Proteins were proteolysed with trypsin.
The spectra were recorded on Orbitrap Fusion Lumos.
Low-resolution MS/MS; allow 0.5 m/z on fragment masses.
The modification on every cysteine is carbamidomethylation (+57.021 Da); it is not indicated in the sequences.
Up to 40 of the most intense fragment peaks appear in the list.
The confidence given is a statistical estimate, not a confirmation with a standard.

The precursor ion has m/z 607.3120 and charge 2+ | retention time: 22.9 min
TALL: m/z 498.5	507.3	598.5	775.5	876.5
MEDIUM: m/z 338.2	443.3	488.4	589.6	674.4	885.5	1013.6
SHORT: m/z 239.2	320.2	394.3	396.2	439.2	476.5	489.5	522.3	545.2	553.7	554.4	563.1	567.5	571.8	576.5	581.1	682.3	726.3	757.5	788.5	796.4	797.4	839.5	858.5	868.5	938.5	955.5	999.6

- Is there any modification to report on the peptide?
  No, none.

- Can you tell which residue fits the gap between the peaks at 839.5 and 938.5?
  The separation is 99.0, consistent with valine (V) at residue mass 99.1.

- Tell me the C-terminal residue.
  Arginine, symbol R.

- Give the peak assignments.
  320.2	b3-H2O
338.2	b3
439.2	b4
488.4	y4
489.5	y4 isotope
498.5	y9-H2O²⁺
507.3	y9²⁺
522.3	b5-H2O
563.1	y10-H2O²⁺
571.8	y10²⁺
598.5	prec-H2O²⁺
674.4	y6
726.3	b7
757.5	y7-H2O
775.5	y7
839.5	b8
858.5	y8-H2O
876.5	y8
938.5	b9
1013.6	y9

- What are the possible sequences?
  AEHTTADLVTR
Confidence in the match: 0.99